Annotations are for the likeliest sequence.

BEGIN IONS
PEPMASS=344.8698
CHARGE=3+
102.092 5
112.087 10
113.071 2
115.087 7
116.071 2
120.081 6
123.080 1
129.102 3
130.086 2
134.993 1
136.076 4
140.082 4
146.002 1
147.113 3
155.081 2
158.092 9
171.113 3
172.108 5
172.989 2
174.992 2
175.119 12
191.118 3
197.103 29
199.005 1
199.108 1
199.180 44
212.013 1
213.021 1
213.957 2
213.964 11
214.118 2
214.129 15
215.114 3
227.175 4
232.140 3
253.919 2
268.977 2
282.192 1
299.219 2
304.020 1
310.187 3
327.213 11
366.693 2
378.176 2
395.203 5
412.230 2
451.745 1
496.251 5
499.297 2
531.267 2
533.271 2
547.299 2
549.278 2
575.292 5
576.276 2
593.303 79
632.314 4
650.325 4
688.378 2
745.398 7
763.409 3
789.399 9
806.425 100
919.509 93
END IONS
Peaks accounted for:
immonium R-NH3	112.087
immonium Y	136.076
y1-NH3	158.092
int LG	171.113
y1	175.119
int PT	199.108
a2	199.180
y2-H2O	214.129
y2-NH3	215.114
b2	227.175
y2	232.140
int LGR	327.213
y6-NH3 2+	366.693
y3-NH3	378.176
y3	395.203
int GRPT	412.230
y8-NH3 2+	451.745
y4	496.251
y5-H2O	575.292
y5-NH3	576.276
y5	593.303
y7-NH3	789.399
y7	806.425
y8	919.509
Match: LLGRPTYGR (99%)
PTMs: none
Formula: C46H77N15O12
Calculated monoisotopic mass: 1031.5876 Da
Error: -0.0 ppm
Cleavages seen: 7 of 8
Organism: Synechocystis sp.
Observed mass: 1031.588 Da
Order taken from the database: G3-R4

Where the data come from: Derived from Synechocystis sp. PCC 6803. Conditions of this sample: strain: PCC 6803 wild type; material: cells; genotype: wild type carrying rhamnose-inducible FLAG-tagged protein plasmid; medium: CD medium, high-density cultivation; time: 24 h after rhamnose induction; extract: anti-FLAG co-immunoprecipitation eluate. Cleaved with trypsin. Instrument = Q Exactive HF. Where isotope peaks gave a fragment's charge, it was converted to its singly charged m/z.